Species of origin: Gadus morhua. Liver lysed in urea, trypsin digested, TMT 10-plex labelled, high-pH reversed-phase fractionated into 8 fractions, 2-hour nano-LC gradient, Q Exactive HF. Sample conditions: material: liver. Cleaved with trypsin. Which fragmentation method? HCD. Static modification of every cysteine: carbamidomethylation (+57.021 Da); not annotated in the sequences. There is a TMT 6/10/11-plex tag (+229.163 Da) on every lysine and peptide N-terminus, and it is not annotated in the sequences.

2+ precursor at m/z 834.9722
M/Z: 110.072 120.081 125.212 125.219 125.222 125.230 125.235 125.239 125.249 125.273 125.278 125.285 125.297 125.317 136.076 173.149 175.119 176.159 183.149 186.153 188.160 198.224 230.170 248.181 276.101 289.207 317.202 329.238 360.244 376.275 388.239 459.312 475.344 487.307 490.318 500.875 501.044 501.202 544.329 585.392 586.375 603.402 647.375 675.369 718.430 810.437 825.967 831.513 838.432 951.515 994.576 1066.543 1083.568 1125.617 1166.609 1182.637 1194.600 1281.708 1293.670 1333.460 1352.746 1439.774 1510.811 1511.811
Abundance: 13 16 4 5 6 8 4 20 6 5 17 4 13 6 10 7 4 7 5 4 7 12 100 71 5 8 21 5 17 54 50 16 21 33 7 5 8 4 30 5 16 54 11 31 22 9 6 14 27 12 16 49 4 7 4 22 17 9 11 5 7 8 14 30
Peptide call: SAVGMYLDQVK, confident, 99%
Modifications: only the fixed ones; Calculated monoisotopic mass: 1667.9322 Da; Error: -1.4 ppm; Order taken from the database: none
Fragment matches:
| m/z | ion |
|---|---|
| 136.076 | immonium Y |
| 230.170 | tag ion |
| 289.207 | a1 |
| 317.202 | b1 |
| 360.244 | a2 |
| 376.275 | y1 |
| 388.239 | b2 |
| 459.312 | a3 |
| 475.344 | y2 |
| 487.307 | b3 |
| 544.329 | b4 |
| 585.392 | y3-H2O |
| 586.375 | y3-NH3 |
| 603.402 | y3 |
| 647.375 | a5 |
| 675.369 | b5 |
| 718.430 | y4 |
| 810.437 | a6 |
| 825.967 | precursor-H2O++ |
| 831.513 | y5 |
| 838.432 | b6 |
| 951.515 | b7 |
| 994.576 | y6 |
| 1066.543 | b8 |
| 1125.617 | y7 |
| 1166.609 | a9 |
| 1182.637 | y8 |
| 1194.600 | b9 |
| 1281.708 | y9 |
| 1293.670 | b10 |
| 1352.746 | y10 |